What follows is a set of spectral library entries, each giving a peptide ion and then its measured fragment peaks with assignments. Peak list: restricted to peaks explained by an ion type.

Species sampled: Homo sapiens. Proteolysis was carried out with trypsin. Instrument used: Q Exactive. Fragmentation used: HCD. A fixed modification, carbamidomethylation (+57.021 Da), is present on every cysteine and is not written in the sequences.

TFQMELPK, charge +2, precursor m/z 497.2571
<pre>
70.066 / 3682 [imm P]
74.061 / 1078 [a1]
84.045 / 1229 [imm E-H2O]
84.081 / 723 [imm K-NH3]
86.097 / 4851 [imm L/I]
101.071 / 2307 [imm Q]
102.055 / 439 [imm E]
104.053 / 2463 [imm M]
120.081 / 6660 [imm F]
129.102 / 918 [y1-H2O]
147.113 / 709 [y1]
221.128 / 10000 [a2]
226.154 / 695 [y2-H2O]
231.112 / 1261 [b2-H2O]
244.165 / 4067 [y2]
249.125 / 3318 [b2]
260.107 / 644 [QM internal]
276.134 / 971 [FQ internal]
357.249 / 803 [y3]
364.193 / 491 [y6-H2O++]
389.147 / 1102 [QME internal]
486.293 / 453 [y4]
502.233 / 438 [QMEL internal]
617.332 / 1494 [y5]
727.379 / 583 [y6-H2O]
728.366 / 1338 [y6-NH3]
745.390 / 2133 [y6]
</pre>
Chance of being right: 0.99

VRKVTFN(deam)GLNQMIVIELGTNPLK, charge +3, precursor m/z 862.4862
<pre>
183.149 / 1755 [PL-CO internal]
185.165 / 2971 [IV-CO internal]
201.123 / 1694 [VT internal]
211.144 / 1068 [PL internal]
213.160 / 1008 [IV internal]
215.139 / 1418 [IE-CO internal]
243.108 / 1606 [NQ internal]
243.134 / 1580 [IE internal]
357.249 / 3625 [y3]
471.292 / 1685 [y4]
565.820 / 1470 [b10++]
572.337 / 1770 [y5]
621.336 / 1422 [b11-NH3++]
629.362 / 5117 [y6]
629.849 / 5107 [b11++]
686.376 / 1659 [b12-H2O++]
686.855 / 2374 [b12-NH3++]
695.366 / 4841 [b12++]
742.450 / 4910 [y7]
751.908 / 4114 [b13++]
801.447 / 2371 [b14++]
801.946 / 2732 [b14++ isotope]
846.490 / 2854 [b7]
853.478 / 1661 [y8-H2O]
854.448 / 859 [y8-NH3]
857.982 / 919 [b15++]
871.488 / 6426 [y8]
984.571 / 10000 [y9]
1016.577 / 2256 [b9]
1083.642 / 9717 [y10]
1130.628 / 1998 [b10]
1196.732 / 4417 [y11]
1258.687 / 976 [b11]
1327.759 / 2173 [y12]
1389.724 / 1376 [b12]
</pre>
Chance of being right: 0.95

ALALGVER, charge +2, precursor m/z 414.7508
<pre>
72.081 / 1720 [imm V]
84.045 / 508 [imm E-H2O]
86.097 / 10000 [imm L/I]
102.055 / 299 [imm E]
112.087 / 178 [imm R-NH3]
129.102 / 1542 [GV-CO internal]
157.099 / 213 [GV internal]
157.133 / 7114 [a2]
175.119 / 1220 [y1]
185.128 / 4424 [b2]
201.124 / 229 [VE-CO internal]
229.119 / 134 [VE internal]
242.149 / 234 [ALG internal]
256.165 / 1665 [b3]
287.135 / 305 [y2-NH3]
287.171 / 150 [y5++]
304.160 / 169 [y2]
403.230 / 265 [y3]
406.236 / 238 [parent-NH3++]
443.226 / 169 [y4-NH3]
460.251 / 3320 [y4]
573.335 / 2120 [y5]
627.340 / 135 [y6-NH3]
644.371 / 4600 [y6]
</pre>
Chance of being right: 0.99